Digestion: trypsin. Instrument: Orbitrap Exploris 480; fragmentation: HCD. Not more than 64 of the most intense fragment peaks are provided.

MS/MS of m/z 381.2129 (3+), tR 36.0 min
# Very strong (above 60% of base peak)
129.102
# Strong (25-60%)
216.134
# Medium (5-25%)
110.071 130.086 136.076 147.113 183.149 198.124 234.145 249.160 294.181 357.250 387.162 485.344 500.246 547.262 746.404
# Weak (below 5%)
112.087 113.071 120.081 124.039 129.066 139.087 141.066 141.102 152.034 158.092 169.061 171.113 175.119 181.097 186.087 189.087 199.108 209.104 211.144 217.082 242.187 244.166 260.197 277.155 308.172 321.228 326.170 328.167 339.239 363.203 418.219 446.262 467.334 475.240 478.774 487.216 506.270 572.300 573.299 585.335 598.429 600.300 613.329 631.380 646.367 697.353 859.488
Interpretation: GQPIDGKGEIK (prob. 99%)
Calculated mass: 1140.6139 Da | Mass error: +2.6 ppm | Cleavages seen: 7 of 10 | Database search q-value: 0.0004 | Observed mass: 1140.617 Da
Fragment assignments: {"147.113": "y1 +K", "260.197": "y2 +I", "446.262": "y4 +GE", "631.380": "y6 +GK", "746.404": "y7 +D", "859.488": "y8 +I", "478.774": "y9 2+ +P", "186.087": "b2 +GQ", "129.102": "y1-H2O", "130.086": "y1-NH3", "242.187": "y2-H2O", "169.061": "b2-NH3", "158.092": "a2"}